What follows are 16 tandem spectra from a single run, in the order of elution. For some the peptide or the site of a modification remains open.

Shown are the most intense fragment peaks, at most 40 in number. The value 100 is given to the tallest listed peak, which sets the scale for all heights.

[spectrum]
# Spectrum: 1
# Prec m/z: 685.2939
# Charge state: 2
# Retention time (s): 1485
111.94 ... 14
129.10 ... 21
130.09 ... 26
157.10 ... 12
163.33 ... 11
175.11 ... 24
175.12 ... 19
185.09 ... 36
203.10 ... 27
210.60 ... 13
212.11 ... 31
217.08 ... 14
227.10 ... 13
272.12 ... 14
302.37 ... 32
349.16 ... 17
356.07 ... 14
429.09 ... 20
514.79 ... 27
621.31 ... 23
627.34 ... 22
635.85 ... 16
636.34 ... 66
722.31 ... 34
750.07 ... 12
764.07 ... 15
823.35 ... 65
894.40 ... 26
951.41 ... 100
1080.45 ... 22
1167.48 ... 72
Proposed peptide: TTSEGATNC[Carbamidomethyl]VC[Propionamide]R (fairly high, 90%)
Mods: carbamidomethylation on C9 and propionamide on C11
Theoretical neutral mass: 1368.5762 Da
Fragment annotation: y1 +R (175.12), y2 +C[Propionamide] (349.16), y5 +NC[Carbamidomethyl]V (722.31), y6 +T (823.35), y7 +A (894.40), y8 +G (951.41), y9 +E (1080.45), y10 +S (1167.48), b2 +TT (203.10), b2-18 (185.09), b3-18 (272.12), a2 (175.11), int(SE) (217.08)

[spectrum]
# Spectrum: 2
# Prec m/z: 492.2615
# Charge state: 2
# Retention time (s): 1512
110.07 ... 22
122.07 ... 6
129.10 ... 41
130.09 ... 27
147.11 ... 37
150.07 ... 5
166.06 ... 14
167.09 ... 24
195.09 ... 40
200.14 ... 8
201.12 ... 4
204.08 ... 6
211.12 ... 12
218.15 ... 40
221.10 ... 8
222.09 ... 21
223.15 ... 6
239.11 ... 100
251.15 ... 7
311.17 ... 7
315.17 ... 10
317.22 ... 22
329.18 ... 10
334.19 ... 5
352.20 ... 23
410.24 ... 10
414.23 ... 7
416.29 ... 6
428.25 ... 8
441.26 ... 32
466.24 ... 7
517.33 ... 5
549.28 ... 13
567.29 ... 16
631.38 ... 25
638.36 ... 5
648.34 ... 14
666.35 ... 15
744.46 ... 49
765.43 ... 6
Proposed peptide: THIDTVINA (medium, 70%)
Fragment annotation: b2 +TH (239.11), b3 +I (352.20), b6^2+ +DTV (334.19), b2-18 (221.10), a2 (211.12), int(TVIN) (428.25), immonium H (110.07)

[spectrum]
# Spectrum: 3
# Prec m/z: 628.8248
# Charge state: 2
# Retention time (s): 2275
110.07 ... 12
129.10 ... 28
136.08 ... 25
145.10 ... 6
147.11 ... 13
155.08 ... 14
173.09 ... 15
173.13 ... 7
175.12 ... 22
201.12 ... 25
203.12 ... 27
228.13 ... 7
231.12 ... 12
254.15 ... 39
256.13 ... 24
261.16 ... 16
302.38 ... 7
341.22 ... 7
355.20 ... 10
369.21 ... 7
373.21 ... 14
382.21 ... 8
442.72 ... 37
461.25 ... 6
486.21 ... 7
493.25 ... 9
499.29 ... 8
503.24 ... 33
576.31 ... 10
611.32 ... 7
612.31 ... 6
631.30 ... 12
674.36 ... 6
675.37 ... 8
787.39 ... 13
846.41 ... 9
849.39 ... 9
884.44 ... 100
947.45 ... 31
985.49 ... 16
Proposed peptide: ATVTPGVQPGC[Propionamide]R (medium, 70%)
Fragment annotation: y1 +R (175.12), y4 +PGC[Propionamide] (503.24), y5 +Q (631.30), y7 +GV (787.39), y8 +P (884.44), y8^2+ (442.72), y9 +T (985.49), y9^2+ (493.25), b2 +AT (173.09), b4 +VT (373.21), y4-17 (486.21), b2-18 (155.08), b3-18 (254.15), b4-18 (355.20), a2 (145.10), int(TV-28) (173.13), int(TV) (201.12), int(VQ) (228.13), int(TPG) (256.13), int(PGVQ) (382.21)

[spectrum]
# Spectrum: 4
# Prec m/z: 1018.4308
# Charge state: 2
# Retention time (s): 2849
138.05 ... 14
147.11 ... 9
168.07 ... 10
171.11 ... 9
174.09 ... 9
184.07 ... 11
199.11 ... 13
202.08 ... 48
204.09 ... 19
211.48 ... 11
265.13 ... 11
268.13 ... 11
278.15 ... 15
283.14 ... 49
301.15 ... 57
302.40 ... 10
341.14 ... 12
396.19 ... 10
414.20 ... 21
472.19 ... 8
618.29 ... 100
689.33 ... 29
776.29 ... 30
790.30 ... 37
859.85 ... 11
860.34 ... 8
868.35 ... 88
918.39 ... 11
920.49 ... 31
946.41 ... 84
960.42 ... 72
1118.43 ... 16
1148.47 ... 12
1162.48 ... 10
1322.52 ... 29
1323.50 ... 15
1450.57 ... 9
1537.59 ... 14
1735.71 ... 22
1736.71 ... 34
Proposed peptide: NSVPTSQC[Carbamidomethyl]SDPC[Propionamide]APNEMK (medium, 75%)
Fragment annotation: y1 +K (147.11), y2 +M (278.15), y5 +PNE (618.29), y6 +A (689.33), y8 +PC[Propionamide] (960.42), y10 +SD (1162.48), y11 +C[Carbamidomethyl] (1322.52), y12 +Q (1450.57), y13 +S (1537.59), y15 +PT (1735.71), y15^2+ (868.35), b2 +NS (202.08), b3 +V (301.15), y15-17^2+ (859.85), b2-18 (184.07), b3-18 (283.14), a2 (174.09), int(PT-28) (171.11), int(PT) (199.11), int(PNE) (341.14), int(PTSQ) (414.20), int(PNEM) (472.19), y15-17^2+ 13C (860.34), y11 13C (1323.50), y15 13C (1736.71)

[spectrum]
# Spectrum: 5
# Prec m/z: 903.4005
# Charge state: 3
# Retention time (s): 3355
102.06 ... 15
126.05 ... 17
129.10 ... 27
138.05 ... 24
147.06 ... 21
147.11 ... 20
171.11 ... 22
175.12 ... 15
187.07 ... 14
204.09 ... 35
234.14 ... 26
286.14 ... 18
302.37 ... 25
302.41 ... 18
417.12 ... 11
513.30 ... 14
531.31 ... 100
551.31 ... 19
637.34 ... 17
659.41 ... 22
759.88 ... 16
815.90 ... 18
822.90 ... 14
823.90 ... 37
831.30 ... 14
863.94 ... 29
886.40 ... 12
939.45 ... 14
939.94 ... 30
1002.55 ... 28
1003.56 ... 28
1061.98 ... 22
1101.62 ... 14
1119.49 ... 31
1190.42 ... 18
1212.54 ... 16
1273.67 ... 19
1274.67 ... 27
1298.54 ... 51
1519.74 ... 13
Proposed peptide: IGDGEDDETEEC[Propionamide]AGDVNQTKPSLSK (low, 40%)
Fragment annotation: y1 +K (147.11), y2 +S (234.14), y5 +PSL (531.31), y6 +K (659.41), y9 +NQT (1002.55), y10 +V (1101.62), y10^2+ (551.31), y12 +GD (1273.67), y12^2+ (637.34), y14^2+ +C[Propionamide]A (759.88), y17^2+ +TEE (939.45), b2 +IG (171.11), b3 +D (286.14), b8 (831.30), b11 +TEE (1190.42), y1-18 (129.10), y5-18 (513.30), int(GE) (187.07), int(DGED) (417.12), immonium E (102.06), y17^2+ 13C (939.94), y9 13C (1003.56), y12 13C (1274.67)

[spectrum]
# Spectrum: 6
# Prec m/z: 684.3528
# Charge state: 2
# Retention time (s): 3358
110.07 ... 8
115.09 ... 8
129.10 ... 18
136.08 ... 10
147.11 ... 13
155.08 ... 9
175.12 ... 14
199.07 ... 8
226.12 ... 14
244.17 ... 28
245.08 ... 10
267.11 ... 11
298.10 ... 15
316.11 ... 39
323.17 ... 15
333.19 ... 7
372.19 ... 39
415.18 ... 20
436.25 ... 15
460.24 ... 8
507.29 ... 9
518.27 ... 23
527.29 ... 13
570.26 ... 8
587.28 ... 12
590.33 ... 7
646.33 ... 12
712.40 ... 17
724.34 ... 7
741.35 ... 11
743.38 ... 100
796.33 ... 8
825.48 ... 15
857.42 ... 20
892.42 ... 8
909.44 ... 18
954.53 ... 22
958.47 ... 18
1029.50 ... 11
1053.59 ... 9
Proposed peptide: GPALATNPQNAASR (high, 99%)
Mods: none
Theoretical neutral mass: 1366.6953 Da
Fragment annotation: y1 +R (175.12), y3 +AS (333.19), y5 +NA (518.27), y6 +Q (646.33), y7 +P (743.38), y7^2+ (372.19), y8 +N (857.42), y9 +T (958.47), y10 +A (1029.50), b2 +GP (155.08), b3 +A (226.12)

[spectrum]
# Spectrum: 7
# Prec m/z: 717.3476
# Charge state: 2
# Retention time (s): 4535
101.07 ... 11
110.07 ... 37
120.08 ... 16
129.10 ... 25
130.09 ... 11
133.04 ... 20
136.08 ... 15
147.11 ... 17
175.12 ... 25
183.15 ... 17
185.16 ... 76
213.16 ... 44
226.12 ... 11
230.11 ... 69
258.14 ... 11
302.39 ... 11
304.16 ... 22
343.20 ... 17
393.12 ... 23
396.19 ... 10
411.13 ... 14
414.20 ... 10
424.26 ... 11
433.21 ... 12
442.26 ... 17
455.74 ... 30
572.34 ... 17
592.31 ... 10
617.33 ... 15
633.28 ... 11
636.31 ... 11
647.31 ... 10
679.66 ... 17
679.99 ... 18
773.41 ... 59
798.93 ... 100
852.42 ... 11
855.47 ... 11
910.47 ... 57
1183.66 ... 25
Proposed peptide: YSC[Carbamidomethyl]IHGVAIEER (high, 99%)
Mods: carbamidomethylation on C3
Theoretical neutral mass: 1432.6769 Da
Fragment annotation: y1 +R (175.12), y2 +E (304.16), y3 +E (433.21), y5 +AI (617.33), y7 +GV (773.41), y8 +H (910.47), y8^2+ (455.74), y10^2+ +C[Carbamidomethyl]I (592.31), b3 +YSC[Carbamidomethyl] (411.13), b3-18 (393.12), immonium H (110.07), immonium C(cam) (133.04), immonium Y (136.08)

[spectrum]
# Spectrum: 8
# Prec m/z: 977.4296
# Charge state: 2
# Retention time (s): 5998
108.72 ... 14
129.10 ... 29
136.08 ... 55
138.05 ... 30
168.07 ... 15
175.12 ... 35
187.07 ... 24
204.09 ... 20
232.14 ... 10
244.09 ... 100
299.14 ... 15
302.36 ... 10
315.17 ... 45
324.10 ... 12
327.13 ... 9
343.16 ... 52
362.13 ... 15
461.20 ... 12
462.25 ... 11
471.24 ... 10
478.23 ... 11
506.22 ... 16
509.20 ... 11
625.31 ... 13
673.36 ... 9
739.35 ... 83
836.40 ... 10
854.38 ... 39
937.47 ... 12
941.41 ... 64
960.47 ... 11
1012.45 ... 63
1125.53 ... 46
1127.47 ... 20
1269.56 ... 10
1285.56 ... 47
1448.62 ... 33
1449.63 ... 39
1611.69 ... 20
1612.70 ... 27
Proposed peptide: DAGVYYC[Carbamidomethyl]LASN[Deamidated]NYGMVR (fairly high, 95%)
Mods: carbamidomethylation on C7 and deamidation on N11
Theoretical neutral mass: 1952.8397 Da
Fragment annotation: y1 +R (175.12), y4 +GMV (462.25), y5 +Y (625.31), y6 +N (739.35), y7 +N[Deamidated] (854.38), y8 +S (941.41), y9 +A (1012.45), y10 +L (1125.53), y11 +C[Carbamidomethyl] (1285.56), y12 +Y (1448.62), y13 +Y (1611.69), b2 +DA (187.07), b3 +G (244.09), b4 +V (343.16), b5 +Y (506.22), a4 (315.17), a5 (478.23), int(YY-28) (299.14), int(YC[Carbamidomethyl]) (324.10), int(YY) (327.13), immonium Y (136.08), y12 13C (1449.63), y13 13C (1612.70)

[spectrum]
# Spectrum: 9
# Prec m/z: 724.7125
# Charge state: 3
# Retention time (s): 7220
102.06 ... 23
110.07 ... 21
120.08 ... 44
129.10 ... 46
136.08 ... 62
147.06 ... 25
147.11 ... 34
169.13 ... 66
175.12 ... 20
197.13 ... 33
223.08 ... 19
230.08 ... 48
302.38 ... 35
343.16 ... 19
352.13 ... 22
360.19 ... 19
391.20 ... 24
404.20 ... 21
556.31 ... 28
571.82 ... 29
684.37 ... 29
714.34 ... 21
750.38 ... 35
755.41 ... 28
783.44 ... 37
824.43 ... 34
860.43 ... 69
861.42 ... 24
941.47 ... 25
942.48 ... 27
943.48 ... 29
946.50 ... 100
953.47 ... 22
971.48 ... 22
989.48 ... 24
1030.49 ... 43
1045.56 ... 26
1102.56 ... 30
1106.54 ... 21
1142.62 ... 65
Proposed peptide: KPWLTEC[Propionamide]TPVYVQYFVK (medium, 70%)
Fragment annotation: y1 +K (147.11), y3^2+ +FV (197.13), y4 +Y (556.31), y5 +Q (684.37), y6 +V (783.44), y7 +Y (946.50), y8 +V (1045.56), y9 +P (1142.62), y9^2+ (571.82), b6 (755.41), b8 +C[Propionamide]T (1030.49), y1-18 (129.10), int(PVY) (360.19), int(YVQ) (391.20), int(PVYVQY) (750.38), immonium E (102.06), immonium F (120.08), immonium Y (136.08)

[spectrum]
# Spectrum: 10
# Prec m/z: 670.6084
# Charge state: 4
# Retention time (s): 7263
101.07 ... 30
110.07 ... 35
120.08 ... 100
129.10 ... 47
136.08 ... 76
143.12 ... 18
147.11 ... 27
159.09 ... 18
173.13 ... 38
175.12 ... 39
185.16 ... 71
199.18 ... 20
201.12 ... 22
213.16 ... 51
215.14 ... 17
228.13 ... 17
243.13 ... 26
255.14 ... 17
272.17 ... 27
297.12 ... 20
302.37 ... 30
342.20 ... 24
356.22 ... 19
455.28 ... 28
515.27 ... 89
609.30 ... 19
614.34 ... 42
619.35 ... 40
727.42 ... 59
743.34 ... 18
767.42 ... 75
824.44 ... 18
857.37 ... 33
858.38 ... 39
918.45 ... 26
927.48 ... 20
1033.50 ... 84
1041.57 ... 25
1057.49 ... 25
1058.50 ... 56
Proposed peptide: DGVSHLIQS[Dehydrated]GGLGGLQHNTVLVGWPR (very low, 30%)
Fragment annotation: y1 +R (175.12), y2 +P (272.17), y4 +GW (515.27), y5 +V (614.34), y6 +L (727.42), y9 +NTV (1041.57), y14^2+ (767.42), b6 (609.30), b11 (1033.50), b19^2+ (927.48), y2-17 (255.14), b19-18^2+ (918.45), int(TV-28) (173.13), int(VL-28) (185.16), int(TV) (201.12), int(VL) (213.16), int(GGL) (228.13), immonium Q (101.07), immonium H (110.07), immonium W (159.09)

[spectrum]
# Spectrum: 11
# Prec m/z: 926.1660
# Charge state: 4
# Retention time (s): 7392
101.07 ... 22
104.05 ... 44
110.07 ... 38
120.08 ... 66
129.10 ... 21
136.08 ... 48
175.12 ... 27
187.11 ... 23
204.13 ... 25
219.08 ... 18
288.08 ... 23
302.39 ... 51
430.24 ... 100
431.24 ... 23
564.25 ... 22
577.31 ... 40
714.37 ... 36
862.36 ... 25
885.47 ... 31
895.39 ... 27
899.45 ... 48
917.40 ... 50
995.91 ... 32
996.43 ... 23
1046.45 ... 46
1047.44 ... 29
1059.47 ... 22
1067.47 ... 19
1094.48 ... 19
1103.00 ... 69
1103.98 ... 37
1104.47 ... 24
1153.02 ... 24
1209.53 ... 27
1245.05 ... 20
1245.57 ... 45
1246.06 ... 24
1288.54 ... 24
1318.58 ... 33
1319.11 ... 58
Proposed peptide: VSMGQN[Deamidated]GDLYFANVLTSDNHSDYIC[Carbamidomethyl]NAHFPGTR (medium, 70%) / VSMGQNGDLYFAN[Deamidated]VLTSDNHSDYIC[Carbamidomethyl]NAHFPGTR (very low, 5%) / VSMGQ[Deamidated]NGDLYFANVLTSDNHSDYIC[Carbamidomethyl]NAHFPGTR (very low, 5%)
Fragment annotation, assuming the first: y1 +R (175.12), y4 +PGT (430.24), y5 +F (577.31), y6 +H (714.37), y8 +NA (899.45), y9 +C[Carbamidomethyl] (1059.47), y17^2+ (995.91), y18^2+ +T (1046.45), y19^2+ +L (1103.00), y21^2+ +NV (1209.53), y22^2+ +A (1245.05), y23^2+ +F (1318.58), b2 +VS (187.11), y19-17^2+ (1094.48), int(SM) (219.08), int(N[Deamidated]GD) (288.08), immonium Q (101.07), immonium M (104.05), immonium H (110.07), immonium F (120.08), immonium Y (136.08), y17^2+ 13C (996.43), y22^2+ 13C (1245.57), y22^2+ 13C2 (1246.06)

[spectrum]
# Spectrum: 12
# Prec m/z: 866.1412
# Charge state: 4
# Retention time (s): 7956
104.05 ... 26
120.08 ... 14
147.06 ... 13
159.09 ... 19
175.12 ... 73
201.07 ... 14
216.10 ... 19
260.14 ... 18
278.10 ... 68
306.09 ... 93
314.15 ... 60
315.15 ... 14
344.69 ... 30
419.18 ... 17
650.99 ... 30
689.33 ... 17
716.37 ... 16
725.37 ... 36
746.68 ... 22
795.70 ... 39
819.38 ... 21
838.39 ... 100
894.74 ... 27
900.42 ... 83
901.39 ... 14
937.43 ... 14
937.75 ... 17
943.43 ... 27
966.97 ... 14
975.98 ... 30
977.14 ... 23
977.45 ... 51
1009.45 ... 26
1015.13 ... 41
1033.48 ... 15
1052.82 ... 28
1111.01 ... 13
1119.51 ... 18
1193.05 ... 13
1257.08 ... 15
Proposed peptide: MC[Propionamide]INTEWGAFGDDGSLEDIRTEFDRELDR (medium, 75%)
Fragment annotation: y1 +R (175.12), y5^2+ (344.69), y11^2+ (725.37), y16^2+ (975.98), y16^3+ (650.99), y17^2+ +D (1033.48), y17^3+ (689.33), y19^2+ +GD (1119.51), y19^3+ (746.68), y20^2+ +F (1193.05), y20^3+ (795.70), y21^3+ +A (819.38), y22^2+ +G (1257.08), y22^3+ (838.39), y23^3+ +W (900.42), y24^3+ +E (943.43), y26^3+ +NT (1015.13), y27^3+ +I (1052.82), b2 +MC[Propionamide] (306.09), b3 +I (419.18), y11-18^2+ (716.37), y16-18^2+ (966.97), y19-17^2+ (1111.01), a2 (278.10), int(NT) (216.10), int(WGA) (315.15), immonium M (104.05), immonium F (120.08), immonium W (159.09)

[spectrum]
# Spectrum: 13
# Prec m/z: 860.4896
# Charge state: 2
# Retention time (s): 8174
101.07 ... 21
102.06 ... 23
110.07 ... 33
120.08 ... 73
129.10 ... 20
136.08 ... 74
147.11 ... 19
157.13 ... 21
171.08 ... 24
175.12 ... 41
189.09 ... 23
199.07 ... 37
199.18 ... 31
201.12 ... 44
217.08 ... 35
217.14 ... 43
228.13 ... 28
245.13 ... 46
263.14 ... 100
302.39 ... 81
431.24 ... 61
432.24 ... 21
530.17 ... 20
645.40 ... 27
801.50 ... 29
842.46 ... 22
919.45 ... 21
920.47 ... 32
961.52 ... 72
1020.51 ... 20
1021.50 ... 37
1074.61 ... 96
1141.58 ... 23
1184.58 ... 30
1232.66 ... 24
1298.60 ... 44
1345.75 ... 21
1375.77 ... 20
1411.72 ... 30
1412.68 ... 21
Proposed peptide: IMVTTVIC[Carbamidomethyl]GVPLLFR isolated at M+1 (high, 99%)
Mods: carbamidomethylation on C8
Theoretical neutral mass: 1717.9623 Da
Fragment annotation: y1 +R (175.12), y5 (645.40), y7 +GV (801.50), y8 +C[Carbamidomethyl] (961.52), y9 +I (1074.61), y12 +TTV (1375.77), b2 +IM (245.13), a2 (217.14), immonium F (120.08)

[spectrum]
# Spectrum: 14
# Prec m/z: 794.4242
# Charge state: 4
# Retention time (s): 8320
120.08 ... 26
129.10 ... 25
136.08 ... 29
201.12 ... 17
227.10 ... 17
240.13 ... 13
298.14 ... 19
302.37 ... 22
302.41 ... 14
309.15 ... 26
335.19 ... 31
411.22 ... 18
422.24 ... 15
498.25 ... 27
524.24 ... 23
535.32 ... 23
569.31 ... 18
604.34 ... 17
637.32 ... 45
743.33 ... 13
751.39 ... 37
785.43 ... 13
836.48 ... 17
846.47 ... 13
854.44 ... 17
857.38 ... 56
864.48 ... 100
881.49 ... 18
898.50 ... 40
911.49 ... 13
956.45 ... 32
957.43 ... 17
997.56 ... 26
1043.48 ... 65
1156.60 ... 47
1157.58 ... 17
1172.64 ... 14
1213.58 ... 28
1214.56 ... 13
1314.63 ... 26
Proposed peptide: KVPEPEAIPPNILSYLVTGISVNC[Propionamide]AYTSK (medium, 75%)
Fragment annotation: y3 +TSK (335.19), y4 +Y (498.25), y6 +C[Propionamide]A (743.33), y7 +N (857.38), y8 +V (956.45), y9 +S (1043.48), y11 +GI (1213.58), y12 +T (1314.63), b7 (751.39), b8 +I (864.48), b16^2+ (881.49), y1-18 (129.10), b8-18 (846.47), a8 (836.48), int(LS) (201.12), int(PE) (227.10), int(PEA) (298.14), int(PPN) (309.15), int(PEAI) (411.22), int(IPPN) (422.24), int(PEPEA) (524.24), int(PPNIL) (535.32), int(PEPEAI) (637.32), immonium Y (136.08), y11 13C (1214.56)

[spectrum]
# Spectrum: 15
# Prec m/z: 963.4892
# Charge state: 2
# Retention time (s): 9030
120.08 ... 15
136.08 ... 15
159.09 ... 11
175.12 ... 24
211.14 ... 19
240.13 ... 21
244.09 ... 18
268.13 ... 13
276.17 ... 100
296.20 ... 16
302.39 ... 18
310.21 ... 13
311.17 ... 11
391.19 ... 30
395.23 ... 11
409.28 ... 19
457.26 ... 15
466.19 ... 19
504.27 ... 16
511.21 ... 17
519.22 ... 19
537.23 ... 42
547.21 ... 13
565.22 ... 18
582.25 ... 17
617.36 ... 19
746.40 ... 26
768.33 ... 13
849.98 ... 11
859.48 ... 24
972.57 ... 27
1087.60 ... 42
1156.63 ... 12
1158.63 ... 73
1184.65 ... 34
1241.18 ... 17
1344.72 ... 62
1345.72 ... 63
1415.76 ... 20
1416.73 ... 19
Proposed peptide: D[Dehydrated]GLNEAWADLLELIDTR (medium, 80%) / DGLNE[Dehydrated]AWADLLELIDTR (very low, 5%)
Fragment annotation, assuming the first: y1 +R (175.12), y2 +T (276.17), y3 +D (391.19), y4 +I (504.27), y5 +L (617.36), y6 +E (746.40), y7 +L (859.48), y8 +L (972.57), y9 +D (1087.60), y10 +A (1158.63), y11 +W (1344.72), y12 +A (1415.76), b3 +D[Dehydrated]GL (268.13), b5 +NE (511.21), b6 +A (582.25), b7 +W (768.33), b6-17 (565.22), a3 (240.13), int(NE) (244.09), immonium W (159.09), y11 13C (1345.72)

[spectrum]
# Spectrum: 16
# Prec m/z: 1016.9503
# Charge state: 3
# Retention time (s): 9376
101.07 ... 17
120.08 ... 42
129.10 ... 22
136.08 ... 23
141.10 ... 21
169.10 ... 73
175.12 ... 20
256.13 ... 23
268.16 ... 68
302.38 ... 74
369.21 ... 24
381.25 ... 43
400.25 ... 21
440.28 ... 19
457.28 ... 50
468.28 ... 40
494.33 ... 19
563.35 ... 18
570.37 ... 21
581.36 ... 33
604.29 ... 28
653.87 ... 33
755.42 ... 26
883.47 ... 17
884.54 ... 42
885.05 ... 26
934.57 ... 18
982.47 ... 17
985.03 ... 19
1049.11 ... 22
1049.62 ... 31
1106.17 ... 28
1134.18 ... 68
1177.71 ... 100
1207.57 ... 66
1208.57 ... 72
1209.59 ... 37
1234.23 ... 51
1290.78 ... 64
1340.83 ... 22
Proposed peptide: LSPAVLLSGLTEVPIPTRFLFILLGPVGK isolated at M+1 (fairly high, 90%)
Mods: none
Theoretical neutral mass: 3046.8199 Da
Fragment annotation: y4 (400.25), y5 +G (457.28), y6 +L (570.37), y16^2+ (884.54), y19^2+ +TEV (1049.11), y21^2+ +GL (1134.18), y22^2+ +S (1177.71), y23^2+ +L (1234.23), y24^2+ +L (1290.78), b4 (369.21), b5 +V (468.28), b6 +L (581.36), y1-18 (129.10), b6-18 (563.35), a5 (440.28), int(PA-28) (141.10), int(PA) (169.10), int(SPA) (256.13), int(PAV) (268.16), int(PAVL) (381.25), int(PAVLL) (494.33), immonium F (120.08), y16^2+ 13C (885.05), y19^2+ 13C (1049.62)

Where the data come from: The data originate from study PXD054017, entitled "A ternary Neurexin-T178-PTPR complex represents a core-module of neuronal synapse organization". Species in the dataset: Mus musculus and Rattus norvegicus. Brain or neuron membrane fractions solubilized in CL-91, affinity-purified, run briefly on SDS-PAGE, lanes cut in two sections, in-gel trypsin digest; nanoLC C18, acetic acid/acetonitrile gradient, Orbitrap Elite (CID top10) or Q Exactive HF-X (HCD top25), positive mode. Experimental condition: material: brain membrane fraction; treatment: none (input membranes); method: Q Exactive HF-X, HCD top25. Digestion of the proteins employed trypsin. Note that fragmentation was by HCD.